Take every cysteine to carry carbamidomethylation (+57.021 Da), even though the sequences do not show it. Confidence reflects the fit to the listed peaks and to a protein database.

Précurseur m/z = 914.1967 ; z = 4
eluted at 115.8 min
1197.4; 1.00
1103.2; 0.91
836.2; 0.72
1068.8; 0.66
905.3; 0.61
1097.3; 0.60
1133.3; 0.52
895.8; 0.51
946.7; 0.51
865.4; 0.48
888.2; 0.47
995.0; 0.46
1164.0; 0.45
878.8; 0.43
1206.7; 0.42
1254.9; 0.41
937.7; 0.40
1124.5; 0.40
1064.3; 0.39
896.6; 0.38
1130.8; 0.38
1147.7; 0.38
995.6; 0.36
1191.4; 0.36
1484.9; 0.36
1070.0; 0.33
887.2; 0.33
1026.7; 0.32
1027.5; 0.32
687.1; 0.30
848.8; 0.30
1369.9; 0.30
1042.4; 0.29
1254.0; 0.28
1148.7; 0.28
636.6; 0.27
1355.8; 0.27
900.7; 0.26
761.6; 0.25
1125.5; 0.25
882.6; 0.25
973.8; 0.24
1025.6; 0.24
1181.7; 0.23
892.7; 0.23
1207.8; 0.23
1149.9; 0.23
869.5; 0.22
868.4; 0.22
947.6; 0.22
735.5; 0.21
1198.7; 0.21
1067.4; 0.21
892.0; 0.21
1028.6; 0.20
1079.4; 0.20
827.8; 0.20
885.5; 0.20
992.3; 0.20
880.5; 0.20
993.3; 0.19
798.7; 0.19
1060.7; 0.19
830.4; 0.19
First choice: SIEAHPNATVQFNHEVVDFEQLSNGQWEVTVK via the M+1 peak (low, 40%); else SIEAHPN(deam)ATVQFNHEVVDFEQLSNGQWEVTVK (very low, 20%); else SIEAHPNATVQ(deam)FNHEVVDFEQLSNGQWEVTVK (very low, 10%); else SIEAHPNATVQFN(deam)HEVVDFEQLSNGQWEVTVK (very low, 5%); else anything else (very low, 25%)
Annotated peaks, assuming the first: 761.6 y6+, 836.2 b22+++ or y21+++, 865.4 b23+++, 878.8 y22+++ or b16-H2O++, 888.2 b16++, 937.7 b17++, 946.7 y8+, 947.6 y8+ isotope, 995.0 b18++, 1060.7 y9+, 1068.8 b19++, 1133.3 b20++, 1147.7 y10+, 1148.7 y10+ isotope, 1197.4 b21++, 1254.0 b22++

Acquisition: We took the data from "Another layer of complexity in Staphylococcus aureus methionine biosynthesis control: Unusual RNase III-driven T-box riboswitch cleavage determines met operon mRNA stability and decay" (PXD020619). Sampled organism(s): Staphylococcus aureus subsp. aureus str. Newman. Proteolysis: trypsin. Fragmentation: CID. Fragment m/z values are accurate only to about 0.5.